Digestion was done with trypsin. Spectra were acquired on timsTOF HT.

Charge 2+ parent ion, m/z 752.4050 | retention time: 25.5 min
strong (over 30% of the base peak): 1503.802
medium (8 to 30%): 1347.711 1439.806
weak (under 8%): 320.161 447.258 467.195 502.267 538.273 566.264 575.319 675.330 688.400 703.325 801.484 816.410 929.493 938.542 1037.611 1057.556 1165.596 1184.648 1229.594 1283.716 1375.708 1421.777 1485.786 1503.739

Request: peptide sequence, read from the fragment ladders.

A precursor at m/z 752.4050 with charge 2+ means a neutral mass of 1502.795 Da.

y series from the C-terminal end, starting value H2O + H+ (19.018):
y? 447.258: +428.240 = a gap that this step does not resolve
y? 575.319: +128.061 = Q
y? 688.400: +113.081 = L/I
y? 801.484: +113.084 = L/I
y? 938.542: +137.058 = H
y? 1037.611: +99.069 = V
y? 1184.648: +147.037 = M(+15.99)
y? 1347.711: +163.063 = Y
What is left from the last y ion to MH+: 156.09 = tentatively R, or G + V, order unknown

Take a proton (1.007) as the start and read the b series from the N-terminus:
b? 320.161: +319.154 = tentatively R + Y, order unknown
b? 467.195: +147.034 = M(+15.99)
b? 566.264: +99.069 = V
b? 703.325: +137.061 = H
b? 816.410: +113.085 = L/I
b? 929.493: +113.083 = L/I
b? 1057.556: +128.063 = Q
b? 1229.594: +172.038 = tentatively D + G, order unknown
The whole peptide (MH+ - H2O) lies 256.20 above the last b ion, matching a mass that would fit K + K

Reading, N- to C-terminus: <gap 156.09>YM[Oxidation]VHLLQ<gap 172.038><gap 256.20> (unresolved stretches are given as masses). Leu and Ile weigh the same, so both are written L.

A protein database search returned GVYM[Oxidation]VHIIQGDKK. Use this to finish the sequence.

GV weighs 156.090, for the gap of 156.09.
GD weighs 172.048, for the gap of 172.038.
KK weighs 256.190, for the gap of 256.20.
Total: 1502.792 Da calculated, 1502.795 Da from the precursor.

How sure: 99%
Peak labels:
1503.80: parent
1347.71: y11
938.54: y8
1283.72: y11-CH4SO
1184.65: y10
816.41: b7
801.48: y7
1229.59: b11
703.33: b6
1037.61: y9
688.40: y6
929.49: b8
467.20: b4
575.32: y5
566.26: b5
447.26: y4
538.27: a5
320.16: b3
675.33: a6
1165.60: b11-CH4SO
502.27: b5-CH4SO
1057.56: b9